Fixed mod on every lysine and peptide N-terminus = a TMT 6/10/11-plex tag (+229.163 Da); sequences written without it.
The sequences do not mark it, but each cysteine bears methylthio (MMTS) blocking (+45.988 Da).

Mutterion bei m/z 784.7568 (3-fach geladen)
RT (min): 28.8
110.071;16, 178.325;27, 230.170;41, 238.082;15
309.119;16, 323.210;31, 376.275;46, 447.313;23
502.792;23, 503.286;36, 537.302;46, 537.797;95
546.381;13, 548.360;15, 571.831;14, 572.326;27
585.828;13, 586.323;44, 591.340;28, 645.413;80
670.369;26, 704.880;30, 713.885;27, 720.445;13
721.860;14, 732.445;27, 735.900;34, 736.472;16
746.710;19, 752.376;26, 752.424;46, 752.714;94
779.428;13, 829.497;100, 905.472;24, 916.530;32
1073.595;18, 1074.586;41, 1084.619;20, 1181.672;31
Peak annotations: [(376.275, "y1 +K"), (447.313, "y2 +A"), (548.360, "y3 +T"), (645.413, "y4 +P"), (323.210, "y4++"), (732.445, "y5 +S"), (829.497, "y6 +P"), (916.530, "y7 +S"), (1084.619, "y9 +PA"), (1181.672, "y10 +P"), (591.340, "y10++"), (502.792, "b5++"), (1073.595, "b6-H3PO4"), (537.302, "b6-H3PO4++"), (585.828, "b7-H3PO4++"), (230.170, "whole tag")]
Peptide: KSQSDS[Phospho]PPASPSPTAK - 90%
Elemental formula: C90[13C]12H170N22[15N]3O35P; Mass error: +6.1 ppm; Bond coverage: 10 of 15; Species: Mus musculus; Precursor neutral mass: 2351.249 Da

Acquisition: Sample organism: Mus musculus. Conditions of this sample: strain: C57BL/6J; material: quadriceps muscle; extract: TiO2 phosphopeptide enrichment (acetyl-lysine flow-through); sex: male; mixed groups: young, aged, aged + Corylin, pooled reference. The enzyme used for digestion was trypsin. The mass spectrometer used for acquisition was Orbitrap Fusion Lumos.